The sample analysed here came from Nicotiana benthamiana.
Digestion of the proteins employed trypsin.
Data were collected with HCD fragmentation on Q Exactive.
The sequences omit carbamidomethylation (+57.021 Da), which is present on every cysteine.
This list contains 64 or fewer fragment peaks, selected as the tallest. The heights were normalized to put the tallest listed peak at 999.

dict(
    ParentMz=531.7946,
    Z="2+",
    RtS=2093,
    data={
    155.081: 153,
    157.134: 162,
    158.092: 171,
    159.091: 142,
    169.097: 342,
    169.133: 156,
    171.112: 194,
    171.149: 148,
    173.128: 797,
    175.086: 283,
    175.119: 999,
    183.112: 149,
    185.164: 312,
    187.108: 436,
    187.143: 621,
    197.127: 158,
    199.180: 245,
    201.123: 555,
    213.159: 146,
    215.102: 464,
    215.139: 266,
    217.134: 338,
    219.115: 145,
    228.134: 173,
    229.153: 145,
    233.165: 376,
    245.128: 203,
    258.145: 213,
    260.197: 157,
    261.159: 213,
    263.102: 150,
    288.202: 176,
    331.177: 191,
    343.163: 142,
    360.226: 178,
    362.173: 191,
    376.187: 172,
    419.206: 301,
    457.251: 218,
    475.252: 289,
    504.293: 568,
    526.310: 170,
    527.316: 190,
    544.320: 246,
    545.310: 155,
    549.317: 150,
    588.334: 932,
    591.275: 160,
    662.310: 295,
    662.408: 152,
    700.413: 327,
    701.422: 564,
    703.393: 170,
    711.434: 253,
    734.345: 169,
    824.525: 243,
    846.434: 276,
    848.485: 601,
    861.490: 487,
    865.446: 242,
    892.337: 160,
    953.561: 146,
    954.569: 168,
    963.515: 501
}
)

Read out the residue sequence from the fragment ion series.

The 2+ precursor at m/z 531.7946 corresponds to a neutral mass of 1061.575 Da.

Beginning at water plus a proton (19.018), read the y ions from the C-terminus:
y? 360.226: +341.208 = a stretch of undetermined residues
y? 701.422: +341.196 = a stretch of undetermined residues
y? 848.485: +147.063 = F
y? 963.515: +115.030 = D
Intact peptide (MH+) less the final y ion: 99.07 = V

Starting from a proton (1.007), the b series reads from the N-terminus:
b2 215.102: +214.095 = a gap consistent with D + V
b3 362.173: +147.071 = F
b4 475.252: +113.079 = L/I
b5 588.334: +113.082 = L/I

b 588.334 plus y 360.226 differs from the neutral mass plus two protons by 115.03 = D

The steps fix VDFLLD[gap 341.208], where a mass stands for residues that they leave open. L is written for L/I.

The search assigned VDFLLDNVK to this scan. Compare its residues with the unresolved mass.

The gap of 341.208 is NVK, calculated 341.206.
The whole peptide comes to 1061.576 Da, against 1061.575 measured.

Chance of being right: 99%
Explained peaks: a2 187.108; b2 215.102; y2-NH3 229.153; int. LDN 343.163; y3 360.226; b3 362.173; int. DFL 376.187; b4-H2O 457.251; b4 475.252; b5 588.334; y6 701.422; y7 848.485; y8 963.515